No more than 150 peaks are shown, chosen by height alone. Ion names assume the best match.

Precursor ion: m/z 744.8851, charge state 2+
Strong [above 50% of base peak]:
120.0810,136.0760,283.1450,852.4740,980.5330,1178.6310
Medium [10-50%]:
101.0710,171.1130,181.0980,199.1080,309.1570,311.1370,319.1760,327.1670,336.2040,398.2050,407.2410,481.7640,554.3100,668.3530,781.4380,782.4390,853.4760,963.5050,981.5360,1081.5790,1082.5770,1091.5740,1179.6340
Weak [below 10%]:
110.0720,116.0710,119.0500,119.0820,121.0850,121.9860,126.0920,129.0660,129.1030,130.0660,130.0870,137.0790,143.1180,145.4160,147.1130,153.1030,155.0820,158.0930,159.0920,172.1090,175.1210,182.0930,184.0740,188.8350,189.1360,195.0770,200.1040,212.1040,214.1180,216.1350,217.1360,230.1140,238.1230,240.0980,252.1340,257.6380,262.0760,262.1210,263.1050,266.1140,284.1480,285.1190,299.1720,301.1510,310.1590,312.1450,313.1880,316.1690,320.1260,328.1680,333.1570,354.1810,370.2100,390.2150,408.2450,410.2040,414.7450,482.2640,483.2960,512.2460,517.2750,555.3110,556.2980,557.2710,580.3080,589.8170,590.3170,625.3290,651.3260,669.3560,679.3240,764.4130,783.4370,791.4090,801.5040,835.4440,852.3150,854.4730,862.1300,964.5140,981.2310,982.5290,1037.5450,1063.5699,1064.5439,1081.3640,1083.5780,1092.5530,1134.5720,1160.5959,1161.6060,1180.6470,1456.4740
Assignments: {"189.1360": "y1", "336.2040": "y2", "407.2410": "y3", "554.3100": "y4", "668.3530": "y5", "781.4380": "y6", "852.4740": "y7", "980.5330": "y8", "1081.5790": "y9", "1178.6310": "y10", "589.8170": "y10++", "311.1370": "b2", "172.1090": "y1-NH3", "319.1760": "y2-NH3", "390.2150": "y3-NH3", "651.3260": "y5-NH3", "764.4130": "y6-NH3", "835.4440": "y7-NH3", "963.5050": "y8-NH3", "1063.5699": "y9-H2O", "1161.6060": "y10-NH3", "283.1450": "a2", "171.1130": "int. PT-CO", "181.0980": "int. PT-H2O", "199.1080": "int. PT", "200.1040": "int. QA", "212.1040": "int. TQ-H2O", "230.1140": "int. TQ", "262.1210": "int. NF", "299.1720": "int. ALN", "301.1510": "int. TQA", "309.1570": "int. PTQ-H2O", "313.1880": "int. QAL", "327.1670": "int. PTQ", "333.1570": "int. NFA", "398.2050": "int. PTQA", "625.3290": "int. PTQALN", "101.0710": "immonium Q", "120.0810": "immonium F", "136.0760": "immonium Y", "121.0850": "immonium F iso1", "137.0790": "immonium Y iso1", "284.1480": "a2 iso1", "310.1590": "int. PTQ-H2O iso1", "328.1680": "int. PTQ iso1", "408.2450": "y3 iso1", "555.3110": "y4 iso1", "590.3170": "y10++ iso1", "669.3560": "y5 iso1", "782.4390": "y6 iso1", "783.4370": "y6 iso2", "853.4760": "y7 iso1", "854.4730": "y7 iso2", "964.5140": "y8-NH3 iso1", "981.5360": "y8 iso1", "1082.5770": "y9 iso1", "1083.5780": "y9 iso2", "1179.6340": "y10 iso1", "1180.6470": "y10 iso2"}
Top candidate: YFPTQALNFAFR(me)
Posterior probability: 0.90
Error: -0.3 ppm | Matched intensity: 86% | Source protein: ADP,ATP carrier protein (aac, P02723) | Organism: Neurospora crassa | Neutral mass: 1487.756 Da

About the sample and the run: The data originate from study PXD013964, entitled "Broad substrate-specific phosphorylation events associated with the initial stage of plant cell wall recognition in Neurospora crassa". The sample is from Neurospora crassa. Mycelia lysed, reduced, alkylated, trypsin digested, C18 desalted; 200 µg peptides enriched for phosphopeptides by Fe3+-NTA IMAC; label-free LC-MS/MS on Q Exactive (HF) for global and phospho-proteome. Conditions of this sample: strain: FGSC 2489; genotype: wild type; medium: Vogel's salts, pre-grown on 2% sucrose; treatment: cellobiose; dose: 0.5%; time: 2 minute. Enzymatic digestion was performed using trypsin.